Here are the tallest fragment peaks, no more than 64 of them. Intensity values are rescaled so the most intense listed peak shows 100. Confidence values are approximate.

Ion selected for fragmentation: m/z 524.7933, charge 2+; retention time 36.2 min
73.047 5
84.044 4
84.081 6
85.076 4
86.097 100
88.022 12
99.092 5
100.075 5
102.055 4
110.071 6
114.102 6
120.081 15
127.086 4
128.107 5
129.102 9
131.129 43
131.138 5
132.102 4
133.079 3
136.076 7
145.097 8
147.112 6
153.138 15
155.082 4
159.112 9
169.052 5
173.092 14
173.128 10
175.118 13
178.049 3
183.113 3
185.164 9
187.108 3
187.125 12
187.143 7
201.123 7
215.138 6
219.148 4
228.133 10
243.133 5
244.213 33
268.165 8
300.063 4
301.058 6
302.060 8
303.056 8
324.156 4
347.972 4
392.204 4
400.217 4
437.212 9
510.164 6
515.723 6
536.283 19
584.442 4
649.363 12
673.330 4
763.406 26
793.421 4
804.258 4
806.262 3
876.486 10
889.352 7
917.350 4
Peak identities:
y1 175.118
y3 437.212
y4 536.283
y5 649.363
y6 763.406
y7 876.486
b2 173.092
b4 400.217
b2-H2O 155.082
b3-H2O 268.165
a2 145.097
internal-TI-CO 187.143
internal-TI 215.138
internal-IN 228.133
immonium L/I 86.097
immonium F 120.081
Best hit: ATINIVFDR - very strong
Mods: none
Chemical formula: C47H77N13O14
Calculated monoisotopic mass: 1047.5713 Da
Mass error: +0.7 ppm
Explained intensity: 44%
Bonds covered: 6 of 8
Source protein: Golgi pH regulator A (GPR89A, B7ZAQ6)
Observed mass: 1047.572 Da
Residues whose order the peaks leave open: A1-T2, F7-D8

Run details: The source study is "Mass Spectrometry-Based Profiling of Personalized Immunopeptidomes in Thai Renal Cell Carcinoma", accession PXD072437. The sample comes from Homo sapiens. Experimental condition: material: kidney tumour tissue; clinical group: renal cell carcinoma; extract: HLA class I immunopeptides (W6/32 immunoprecipitation); fraction: 4. Enzyme field: none; sample not digested. Mass spectrometer used: Q Exactive HF.